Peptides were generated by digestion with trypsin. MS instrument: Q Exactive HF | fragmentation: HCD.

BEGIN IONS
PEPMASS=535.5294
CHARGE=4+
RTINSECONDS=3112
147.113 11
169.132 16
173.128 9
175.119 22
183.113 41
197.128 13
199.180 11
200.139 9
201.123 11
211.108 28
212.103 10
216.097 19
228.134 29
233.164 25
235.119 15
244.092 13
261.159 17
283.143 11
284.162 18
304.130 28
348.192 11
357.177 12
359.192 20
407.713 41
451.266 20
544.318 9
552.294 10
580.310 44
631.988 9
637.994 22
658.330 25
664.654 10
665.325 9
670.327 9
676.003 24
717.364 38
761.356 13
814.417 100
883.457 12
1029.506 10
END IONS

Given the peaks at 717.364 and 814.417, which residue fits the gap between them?
That is a gap of 97.053, so it matches proline (P) (residue mass 97.053).

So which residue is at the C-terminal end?
R, that is, arginine.

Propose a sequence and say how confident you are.
LNEQGLRDIANTPHELYR (99%)

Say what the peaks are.
y6 814.417
y4 580.310
y6^2+ 407.713
y5 717.364
b2 228.134
b2-NH3 211.108
y17^3+ 676.003
y16^3+ 637.994
y1 175.119
y3 451.266
y5^2+ 359.192
internal NT 216.097
internal PH 235.119
internal NE 244.092
b3 357.177
y15-NH3^2+ 883.457
y14^3+ 552.294
y8 1029.506
a2 200.139

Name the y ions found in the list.
y1, y3, y4, y5, y6, y8, y14, y16 and y17.

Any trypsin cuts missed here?
The number of missed sites is 1: after R7.

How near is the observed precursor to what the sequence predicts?
The calculated m/z is 535.5290, so the error is +0.8 ppm.